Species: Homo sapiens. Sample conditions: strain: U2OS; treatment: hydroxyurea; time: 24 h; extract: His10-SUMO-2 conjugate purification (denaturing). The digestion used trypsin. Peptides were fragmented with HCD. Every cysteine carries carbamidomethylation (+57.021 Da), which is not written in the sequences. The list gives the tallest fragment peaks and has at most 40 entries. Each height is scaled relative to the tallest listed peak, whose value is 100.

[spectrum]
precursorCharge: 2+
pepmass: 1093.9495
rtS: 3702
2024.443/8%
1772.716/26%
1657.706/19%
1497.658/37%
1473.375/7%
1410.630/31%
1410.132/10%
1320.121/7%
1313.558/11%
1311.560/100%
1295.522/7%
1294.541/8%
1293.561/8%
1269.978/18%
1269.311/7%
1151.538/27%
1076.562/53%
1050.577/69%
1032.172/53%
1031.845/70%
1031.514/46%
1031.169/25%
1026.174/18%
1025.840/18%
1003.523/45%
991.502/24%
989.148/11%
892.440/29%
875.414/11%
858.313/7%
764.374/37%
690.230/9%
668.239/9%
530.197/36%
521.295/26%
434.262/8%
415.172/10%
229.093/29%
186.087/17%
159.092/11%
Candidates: {"(+43.01)-GQWDCSVCCVQNESSSLK": 0.99}
Error: +0.8 ppm
Intensity explained: 49%
Cleavages seen: 12 of 17
From protein: E3 SUMO-protein ligase RanBP2 (RANBP2, P49792)
Organism: Homo sapiens
Order not fixed by the main ion series: G1-Q2, N12-E13, S15-K18
Explained peaks: y4 434.262 | y5 521.295 | y7 764.374 | y8 892.440 | y9 991.502 | y10 1151.538 | y11 1311.560 | y12 1410.630 | y13 1497.658 | y14 1657.706 | y15 1772.716 | b2 229.093 | b3 415.172 | b4 530.197 | b5 690.230 | y8-17 875.414 | y11-18 1293.561 | y11-17 1294.541 | b7-18 858.313 | immonium W 159.092